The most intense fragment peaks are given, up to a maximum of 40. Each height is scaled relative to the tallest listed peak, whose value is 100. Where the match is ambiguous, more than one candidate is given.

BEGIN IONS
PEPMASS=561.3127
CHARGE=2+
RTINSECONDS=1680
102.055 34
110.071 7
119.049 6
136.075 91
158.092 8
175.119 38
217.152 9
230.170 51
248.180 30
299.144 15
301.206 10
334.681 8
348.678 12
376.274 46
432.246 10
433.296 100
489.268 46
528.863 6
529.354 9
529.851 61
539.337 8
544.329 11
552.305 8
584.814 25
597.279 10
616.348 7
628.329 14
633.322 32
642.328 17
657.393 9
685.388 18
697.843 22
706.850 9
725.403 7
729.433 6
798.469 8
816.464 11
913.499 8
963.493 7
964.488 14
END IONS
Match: (+229.16)-SELGLSMR, probability 90%
PTMs: a TMT 6/10/11-plex tag on the N-terminus
Molecular formula: C44[13C]4H85N12[15N]O15S
Calculated mass: 1120.6113 Da
Peaks accounted for:
102.055	imm. E
158.092	y1-NH3
175.119	y1
230.170	intact tag
552.305	prec-H2O^2+
616.348	b4
729.433	b5
798.469	b6-H2O
816.464	b6

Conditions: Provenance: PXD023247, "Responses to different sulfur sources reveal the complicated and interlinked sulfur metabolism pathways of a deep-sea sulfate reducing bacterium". The biological source of the sample is Oceanidesulfovibrio marinus. Recorded for this sample: run type: fraction series; strain: CS1; material: cells. For digestion, trypsin was used. The measurements used Q Exactive Plus as the mass spectrometer and HCD for fragmentation.